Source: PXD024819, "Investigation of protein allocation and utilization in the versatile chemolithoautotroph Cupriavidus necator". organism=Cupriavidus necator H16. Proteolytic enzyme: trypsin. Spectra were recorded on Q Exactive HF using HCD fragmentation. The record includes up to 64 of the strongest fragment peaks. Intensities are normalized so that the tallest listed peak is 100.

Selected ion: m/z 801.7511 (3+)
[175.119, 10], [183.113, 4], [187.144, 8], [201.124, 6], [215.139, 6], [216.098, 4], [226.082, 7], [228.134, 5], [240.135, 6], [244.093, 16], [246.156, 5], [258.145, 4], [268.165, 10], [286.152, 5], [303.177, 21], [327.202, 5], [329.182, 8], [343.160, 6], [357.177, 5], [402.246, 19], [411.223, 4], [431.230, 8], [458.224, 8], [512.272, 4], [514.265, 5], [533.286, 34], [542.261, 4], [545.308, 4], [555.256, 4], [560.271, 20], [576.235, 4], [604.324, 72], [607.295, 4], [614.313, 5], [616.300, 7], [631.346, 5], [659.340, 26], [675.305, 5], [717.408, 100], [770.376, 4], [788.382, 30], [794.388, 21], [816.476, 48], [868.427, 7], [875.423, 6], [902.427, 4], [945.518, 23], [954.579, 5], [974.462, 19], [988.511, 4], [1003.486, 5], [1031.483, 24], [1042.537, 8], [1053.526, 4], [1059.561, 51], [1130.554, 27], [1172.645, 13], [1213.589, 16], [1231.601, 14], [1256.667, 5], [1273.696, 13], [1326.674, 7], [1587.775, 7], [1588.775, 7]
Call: PGIYEVEWGVTLNEVLAMVGAR
P(correct): 0.99
Other candidates: none
Mods: none
Calculated mass: 2402.2304 Da
Precursor mass error: +0.4 ppm
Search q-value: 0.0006
Protein: NAD-reducing hydrogenase HoxS subunit alpha (hoxF, P22317)
Peak labels: 717.408 y7; 604.324 y6; 1059.561 y10; 816.476 y8; 533.286 y5; 788.382 b7; 1130.554 b10; 659.340 b6; 1031.483 b9; 945.518 y9; 303.177 y3; 560.271 b5; 402.246 y4; 974.462 b8; 244.093 int(NE); 1213.589 b11-H2O; 1231.601 b11; 1273.696 y12; 1172.645 y11; 175.119 y1; 268.165 b3; 431.230 b4; 187.144 int(TL-CO); 458.224 int(TLNE); 329.182 int(TLN); 1042.537 y10-NH3; 1326.674 b12-H2O; 1588.775 b14 13C; 1587.775 b14; 226.082 int(NE-H2O); 215.139 int(TL); 240.135 int(GVT-H2O); 343.160 int(NEV); 201.124 int(VT); 228.134 int(LN); 631.346 a6; 357.177 int(LNE); 1003.486 a9; 246.156 y2; 1256.667 y12-NH3; 286.152 y3-NH3; 183.113 int(VT-H2O); 258.145 int(GVT); 542.261 b5-H2O; 216.098 int(NE-CO); 770.376 b7-H2O